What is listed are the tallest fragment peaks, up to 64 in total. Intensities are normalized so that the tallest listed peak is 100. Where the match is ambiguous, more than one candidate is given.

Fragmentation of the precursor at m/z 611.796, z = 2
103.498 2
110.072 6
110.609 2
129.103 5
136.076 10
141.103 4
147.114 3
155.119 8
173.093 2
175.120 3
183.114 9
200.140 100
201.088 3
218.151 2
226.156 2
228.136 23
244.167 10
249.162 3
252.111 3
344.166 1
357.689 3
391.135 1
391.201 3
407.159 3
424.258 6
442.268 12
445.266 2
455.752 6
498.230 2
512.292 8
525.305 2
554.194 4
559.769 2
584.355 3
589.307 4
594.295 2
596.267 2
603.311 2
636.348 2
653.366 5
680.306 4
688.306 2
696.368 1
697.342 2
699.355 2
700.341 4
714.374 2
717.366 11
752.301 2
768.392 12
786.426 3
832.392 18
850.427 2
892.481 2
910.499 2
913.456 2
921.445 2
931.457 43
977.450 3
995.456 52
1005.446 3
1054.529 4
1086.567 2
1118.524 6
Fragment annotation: 147.114 -> y1 +K, 244.167 -> y2 +P, 442.268 -> y4 +PT, 589.307 -> y5 +M(+15.99), 717.366 -> y6 +Q, 832.392 -> y7 +D, 995.456 -> y8 +Y, 498.230 -> y8++, 228.136 -> b2 +NI, 391.201 -> b3 +Y, 129.103 -> y1-H2O, 226.156 -> y2-H2O, 424.258 -> y4-H2O, 525.305 -> y5-CH4SO, 653.366 -> y6-CH4SO, 699.355 -> y6-H2O, 700.341 -> y6-NH3, 768.392 -> y7-CH4SO, 931.457 -> y8-CH4SO, 977.450 -> y8-H2O, 200.140 -> a2, 407.159 -> int. YDQ, 554.194 -> int. YDQM(+15.99), 136.076 -> immonium Y
What it could be:
  NIYDQM(+15.99)PTPK (99%)
Modified residues: oxidation on M6
Chemical formula: C53H83N13O18S
Monoisotopic mass: 1221.5700 Da
Bond coverage: 7 of 9
Source protein: NADH-quinone oxidoreductase subunit B (C3Y92_19025, A0A4P6HUP2)
Neutral mass: 1221.577 Da
Residues the ladder does not order: N1-I2, P7-T8

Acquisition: Sample details: material: cells; genotype: wild type; treatment: electron donor: methanol; dose: 20 mM; medium: sulfate basal medium with cobalt and vitamin B12; time: mid-exponential phase. The protease here was trypsin. Instrument used: Orbitrap Exploris 480. Fragmentation used: HCD.